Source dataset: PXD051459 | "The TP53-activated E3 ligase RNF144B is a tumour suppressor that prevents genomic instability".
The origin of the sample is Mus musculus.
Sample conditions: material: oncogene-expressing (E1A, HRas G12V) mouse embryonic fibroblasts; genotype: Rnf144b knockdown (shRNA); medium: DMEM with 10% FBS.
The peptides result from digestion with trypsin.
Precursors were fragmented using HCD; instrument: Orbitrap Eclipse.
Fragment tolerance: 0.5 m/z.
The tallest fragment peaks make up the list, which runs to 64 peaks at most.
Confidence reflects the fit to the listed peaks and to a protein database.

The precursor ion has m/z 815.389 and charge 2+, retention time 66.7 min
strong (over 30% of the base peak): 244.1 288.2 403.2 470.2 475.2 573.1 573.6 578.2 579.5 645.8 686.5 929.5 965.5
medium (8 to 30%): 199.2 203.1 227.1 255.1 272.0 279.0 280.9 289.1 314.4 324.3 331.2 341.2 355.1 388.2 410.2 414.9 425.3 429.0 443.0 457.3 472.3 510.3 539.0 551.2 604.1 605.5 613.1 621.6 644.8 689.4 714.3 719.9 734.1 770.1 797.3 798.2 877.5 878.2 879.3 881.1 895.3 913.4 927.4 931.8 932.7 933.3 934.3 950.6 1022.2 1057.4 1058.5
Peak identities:
288.2  y2 +LR
403.2  y3 +D
686.5  y6 +LGL
929.5  y8 +NE
578.2  y10++ +PE
388.2  b4
475.2  b5 +S
1057.4  b10
255.1  b3-H2O
797.3  b8-H2O
927.4  b9-NH3
Peptide: GSQDSPENELGLDLR
Chance of being right: 0.99
PTMs: none | Theoretical neutral mass: 1628.7642 Da | Backbone bonds with an ion: 7 of 14 | Protein: Villin-like protein (Vill, Q91YD6) | Residues: 762-776 | Measured neutral mass: 1628.763 Da | Order taken from the database: G1-D4, P6-E7, N8-E9, G11-L12, L14-R15